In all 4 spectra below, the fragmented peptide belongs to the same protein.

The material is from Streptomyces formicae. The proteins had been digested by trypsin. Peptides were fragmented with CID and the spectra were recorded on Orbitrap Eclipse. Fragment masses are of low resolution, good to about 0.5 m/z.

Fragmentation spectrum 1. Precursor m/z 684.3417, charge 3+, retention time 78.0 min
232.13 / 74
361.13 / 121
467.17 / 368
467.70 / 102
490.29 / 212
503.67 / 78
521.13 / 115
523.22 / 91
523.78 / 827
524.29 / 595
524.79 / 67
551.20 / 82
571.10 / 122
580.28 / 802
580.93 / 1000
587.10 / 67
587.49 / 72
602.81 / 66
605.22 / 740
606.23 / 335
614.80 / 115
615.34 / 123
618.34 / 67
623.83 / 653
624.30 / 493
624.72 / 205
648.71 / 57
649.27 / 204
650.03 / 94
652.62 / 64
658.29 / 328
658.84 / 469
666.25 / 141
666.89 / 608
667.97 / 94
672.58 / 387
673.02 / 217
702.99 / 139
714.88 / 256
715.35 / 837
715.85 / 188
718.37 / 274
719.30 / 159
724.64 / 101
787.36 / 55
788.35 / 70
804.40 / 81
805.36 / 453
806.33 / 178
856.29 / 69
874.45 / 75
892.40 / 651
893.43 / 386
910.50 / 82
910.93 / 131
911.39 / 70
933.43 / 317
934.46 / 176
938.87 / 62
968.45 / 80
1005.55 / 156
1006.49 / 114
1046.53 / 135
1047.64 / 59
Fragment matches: 232.13 = y2 +GR, 361.13 = y3 +E, 490.29 = y4 +E, 605.22 = y5 +D, 718.37 = y6 +L, 805.36 = y7 +S, 892.40 = y8 +S, 1005.55 = y9 +L, 618.34 = b3 +[TMTpro]-SEP, 804.40 = b5 +DA, 933.43 = b6 +E, 1046.53 = b7 +L, 580.28 = b8++ +L, 623.83 = b9++ +S, 910.93 = b14++, 938.87 = b15++ +G, 787.36 = y7-H2O, 788.35 = y7-NH3, 874.45 = y8-H2O, 614.80 = b9-H2O++, 658.29 = b10-H2O++, 714.88 = b11-H2O++, 606.23 = y5 iso1, 719.30 = y6 iso1, 806.33 = y7 iso1, 893.43 = y8 iso1, 934.46 = b6 iso1, 1006.49 = y9 iso1, 1047.64 = b7 iso1
Sequence: [TMTpro]-SEPDAELLSSLDEEGR
Chance of being right: 99%

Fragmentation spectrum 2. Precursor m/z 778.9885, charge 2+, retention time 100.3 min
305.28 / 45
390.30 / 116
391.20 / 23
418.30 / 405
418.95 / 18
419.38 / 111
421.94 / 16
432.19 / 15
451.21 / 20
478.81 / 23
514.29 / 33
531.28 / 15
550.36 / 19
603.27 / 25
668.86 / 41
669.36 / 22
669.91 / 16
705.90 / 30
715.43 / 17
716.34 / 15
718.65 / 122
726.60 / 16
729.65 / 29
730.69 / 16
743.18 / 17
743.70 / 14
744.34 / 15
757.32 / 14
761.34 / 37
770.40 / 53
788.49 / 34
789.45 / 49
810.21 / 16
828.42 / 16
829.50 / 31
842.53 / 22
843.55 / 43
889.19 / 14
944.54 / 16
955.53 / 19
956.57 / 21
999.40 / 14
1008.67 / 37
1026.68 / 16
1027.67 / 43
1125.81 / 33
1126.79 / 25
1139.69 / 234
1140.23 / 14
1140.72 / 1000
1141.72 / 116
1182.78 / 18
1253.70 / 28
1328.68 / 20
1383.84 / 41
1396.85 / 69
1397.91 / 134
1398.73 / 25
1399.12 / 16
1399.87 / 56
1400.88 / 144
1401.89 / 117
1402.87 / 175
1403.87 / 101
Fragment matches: 1139.69 = y11, 418.30 = b1 +[TMTpro]-L, 729.65 = b4 +PTL, 842.53 = b5 +L, 1125.81 = b8 +LAV, 1253.70 = b10 +GA, 514.29 = y5-NH3, 1008.67 = b7-H2O, 390.30 = a1, 730.69 = b4 iso1, 1126.79 = b8 iso1
Sequence: [TMTpro]-LPTLLLAVGAER
Chance of being right: 99%

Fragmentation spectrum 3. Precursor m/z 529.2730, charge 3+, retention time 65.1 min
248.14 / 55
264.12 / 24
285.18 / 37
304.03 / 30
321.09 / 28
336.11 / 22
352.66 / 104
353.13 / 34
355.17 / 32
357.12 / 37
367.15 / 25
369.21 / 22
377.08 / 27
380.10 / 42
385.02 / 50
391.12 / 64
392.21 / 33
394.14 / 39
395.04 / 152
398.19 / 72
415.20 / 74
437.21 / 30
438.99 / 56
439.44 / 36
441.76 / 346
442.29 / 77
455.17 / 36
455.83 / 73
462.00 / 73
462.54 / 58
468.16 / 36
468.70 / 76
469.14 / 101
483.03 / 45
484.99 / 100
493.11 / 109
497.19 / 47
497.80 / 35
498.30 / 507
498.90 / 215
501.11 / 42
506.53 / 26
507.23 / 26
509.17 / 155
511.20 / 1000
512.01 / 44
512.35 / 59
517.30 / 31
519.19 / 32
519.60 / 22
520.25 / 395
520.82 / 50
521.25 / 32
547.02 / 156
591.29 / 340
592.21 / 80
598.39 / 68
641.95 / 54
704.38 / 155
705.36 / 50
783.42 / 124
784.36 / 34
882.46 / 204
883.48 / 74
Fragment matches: 391.12 = y3 +SER, 520.25 = y4 +E, 591.29 = y5 +A, 704.38 = y6 +I, 352.66 = y6++, 783.42 = b4, 882.46 = b5 +V, 441.76 = b5++, 498.30 = b6++ +I, 511.20 = a2, 592.21 = y5 iso1, 705.36 = y6 iso1, 784.36 = b4 iso1, 883.48 = b5 iso1
Sequence: [TMTpro]-YADEVIAESER
Chance of being right: 99%

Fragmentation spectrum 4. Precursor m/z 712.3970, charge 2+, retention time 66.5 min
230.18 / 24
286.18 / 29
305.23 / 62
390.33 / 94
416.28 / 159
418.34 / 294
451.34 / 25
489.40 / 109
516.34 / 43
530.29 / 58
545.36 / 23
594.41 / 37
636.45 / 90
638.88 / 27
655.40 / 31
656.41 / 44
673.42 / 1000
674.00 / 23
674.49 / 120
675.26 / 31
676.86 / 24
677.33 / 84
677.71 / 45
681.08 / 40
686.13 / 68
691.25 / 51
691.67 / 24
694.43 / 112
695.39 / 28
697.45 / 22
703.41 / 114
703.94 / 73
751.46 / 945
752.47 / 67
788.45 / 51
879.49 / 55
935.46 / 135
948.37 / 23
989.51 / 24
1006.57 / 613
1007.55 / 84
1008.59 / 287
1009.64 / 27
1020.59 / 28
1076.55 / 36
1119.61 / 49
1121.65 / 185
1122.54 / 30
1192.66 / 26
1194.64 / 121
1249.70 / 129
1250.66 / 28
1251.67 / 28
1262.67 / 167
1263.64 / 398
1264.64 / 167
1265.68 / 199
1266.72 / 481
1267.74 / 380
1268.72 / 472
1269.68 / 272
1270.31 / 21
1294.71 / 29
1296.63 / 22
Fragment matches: 416.28 = y3 +IQR, 545.36 = y4 +E, 673.42 = y5 +Q, 788.45 = y6 +D, 935.46 = y7 +F, 1006.57 = y8 +A, 418.34 = b1 +[TMTpro]-I, 489.40 = b2 +A, 636.45 = b3 +F, 751.46 = b4 +D, 879.49 = b5 +Q, 1008.59 = b6 +E, 1121.65 = b7 +I, 1249.70 = b8 +Q, 286.18 = y2-NH3, 655.40 = y5-H2O, 656.41 = y5-NH3, 989.51 = y8-NH3, 390.33 = a1, 703.41 = p-H2O++, 752.47 = b4 iso1, 1007.55 = y8 iso1, 1009.64 = b6 iso1, 1122.54 = b7 iso1, 1250.66 = b8 iso1
Sequence: [TMTpro]-IAFDQEIQR
Chance of being right: 99%

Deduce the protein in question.
Lysine--tRNA ligase (lysS, A0A291QD73).

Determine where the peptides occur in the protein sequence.
YADEVIAESER (15-25), IAFDQEIQR (368-376), SEPDAELLSSLDEEGR (482-497), LPTLLLAVGAER (567-578).

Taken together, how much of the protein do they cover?
8% of the protein: 48 of 585 residues.